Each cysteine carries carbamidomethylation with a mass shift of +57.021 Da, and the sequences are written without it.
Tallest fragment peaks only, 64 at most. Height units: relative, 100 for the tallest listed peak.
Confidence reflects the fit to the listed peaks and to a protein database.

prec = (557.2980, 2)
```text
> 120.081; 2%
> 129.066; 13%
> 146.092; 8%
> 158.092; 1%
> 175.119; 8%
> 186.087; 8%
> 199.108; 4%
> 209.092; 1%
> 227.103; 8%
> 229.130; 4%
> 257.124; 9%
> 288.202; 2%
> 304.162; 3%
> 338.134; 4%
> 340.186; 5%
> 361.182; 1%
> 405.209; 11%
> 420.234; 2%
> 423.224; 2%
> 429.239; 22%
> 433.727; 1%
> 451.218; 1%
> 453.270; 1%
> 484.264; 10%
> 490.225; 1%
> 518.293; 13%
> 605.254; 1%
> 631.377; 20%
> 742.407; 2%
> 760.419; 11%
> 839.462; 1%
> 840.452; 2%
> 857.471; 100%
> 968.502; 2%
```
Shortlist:
- AGQPELLTER	almost certain
Intensity explained: 92%; Protein's organism: Homo sapiens; Residues whose order the peaks leave open: A1-G2
Identified fragments:
129.066,b2+
158.092,y1-NH3+
175.119,y1+
186.087,int GQ
199.108,int PE-CO
209.092,int PE-H2O
227.103,int PE
229.130,a3+
257.124,b3+
304.162,y2+
340.186,int PEL
405.209,y3+
420.234,y7-H2O++
429.239,y7++
453.270,int PELL
484.264,y8-H2O++
518.293,y4+
631.377,y5+
742.407,y6-H2O+
760.419,y6+
839.462,y7-H2O+
840.452,y7-NH3+
857.471,y7+
968.502,y8-NH3+

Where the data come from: Sample source (organism): Homo sapiens. The fragmentation method was HCD.